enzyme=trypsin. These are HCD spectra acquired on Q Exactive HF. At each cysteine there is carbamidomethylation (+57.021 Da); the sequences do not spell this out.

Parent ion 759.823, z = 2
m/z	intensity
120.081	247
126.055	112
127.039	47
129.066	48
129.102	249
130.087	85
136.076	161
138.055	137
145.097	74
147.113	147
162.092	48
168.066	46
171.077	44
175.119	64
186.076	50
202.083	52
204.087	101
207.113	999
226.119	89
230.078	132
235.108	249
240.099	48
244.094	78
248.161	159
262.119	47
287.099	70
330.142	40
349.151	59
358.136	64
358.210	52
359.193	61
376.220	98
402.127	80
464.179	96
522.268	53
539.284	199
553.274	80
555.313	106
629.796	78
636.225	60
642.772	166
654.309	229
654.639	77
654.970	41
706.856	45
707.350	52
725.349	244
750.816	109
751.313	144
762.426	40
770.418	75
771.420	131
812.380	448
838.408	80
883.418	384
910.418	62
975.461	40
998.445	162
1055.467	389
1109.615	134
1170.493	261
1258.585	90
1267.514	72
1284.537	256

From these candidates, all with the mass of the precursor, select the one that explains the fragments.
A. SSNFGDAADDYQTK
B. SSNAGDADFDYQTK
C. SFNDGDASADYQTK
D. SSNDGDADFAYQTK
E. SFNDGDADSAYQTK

Best fit: C
Counting the matched b and y ions gives 5 for A, 5 for B, 17 for C, 4 for D and 15 for E.

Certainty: firm, 99%
Fragment matches: y1 (147.113) | y2 (248.161) | y3 (376.220) | y4 (539.284) | y5 (654.309) | y6 (725.349) | y7 (812.380) | y8 (883.418) | y9 (998.445) | y10 (1055.467) | y11 (1170.493) | y12 (1284.537) | y12(2+) (642.772) | b2 (235.108) | b3 (349.151) | b4 (464.179) | b6 (636.225) | y1-18 (129.102) | y1-17 (130.087) | y3-18 (358.210) | y3-17 (359.193) | y12-17 (1267.514) | a2 (207.113) | precursor-18(2+) (750.816) | precursor-17(2+) (751.313) | internal ND-28 (202.083) | internal ND (230.078) | internal GDA (244.094) | internal FN (262.119) | internal NDG (287.099) | internal NDGD (402.127) | imm(F) (120.081) | imm(Y) (136.076)